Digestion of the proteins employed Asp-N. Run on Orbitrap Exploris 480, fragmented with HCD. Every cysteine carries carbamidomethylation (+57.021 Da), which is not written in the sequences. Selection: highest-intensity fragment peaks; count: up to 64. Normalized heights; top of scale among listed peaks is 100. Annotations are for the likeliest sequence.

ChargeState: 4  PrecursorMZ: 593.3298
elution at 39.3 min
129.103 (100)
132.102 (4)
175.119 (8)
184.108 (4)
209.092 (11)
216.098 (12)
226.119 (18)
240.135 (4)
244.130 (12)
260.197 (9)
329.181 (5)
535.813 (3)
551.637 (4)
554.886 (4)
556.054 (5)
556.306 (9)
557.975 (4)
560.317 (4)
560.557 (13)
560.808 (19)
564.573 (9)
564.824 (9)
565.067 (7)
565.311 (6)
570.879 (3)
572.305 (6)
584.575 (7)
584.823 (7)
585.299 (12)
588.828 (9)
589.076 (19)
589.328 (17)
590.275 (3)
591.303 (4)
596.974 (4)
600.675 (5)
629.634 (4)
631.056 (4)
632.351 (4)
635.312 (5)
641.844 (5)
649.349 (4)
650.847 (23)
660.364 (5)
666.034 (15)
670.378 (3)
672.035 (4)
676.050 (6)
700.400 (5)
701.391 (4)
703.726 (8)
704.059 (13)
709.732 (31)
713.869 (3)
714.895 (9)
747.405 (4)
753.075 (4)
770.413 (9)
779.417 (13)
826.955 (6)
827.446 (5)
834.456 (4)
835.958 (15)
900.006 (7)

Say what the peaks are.
y1+ = 132.102 | b2-H2O+ = 226.119 | b2+ = 244.130 | y2+ = 260.197 | internal-TNI = 329.181 | b9++ = 535.813 | b14+++ = 551.637 | y19++++ = 564.573 | y19++++ isotope = 564.824 | b5+ = 572.305 | p-H2O++++ = 588.828 | p-NH3++++ = 589.076 | p-NH3++++ isotope = 589.328 | y11++ = 650.847 | b17+++ = 666.034 | y17+++ = 676.050 | b6+ = 700.400 | y18+++ = 709.732 | y12++ = 714.895 | y13-H2O++ = 770.413 | y13++ = 779.417 | b14++ = 826.955 | y14-NH3++ = 827.446 | y14++ = 835.958 | y15++ = 900.006

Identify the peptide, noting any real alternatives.
DKTNIKIEKPDRVDQKSDKL
How sure: confident, 99%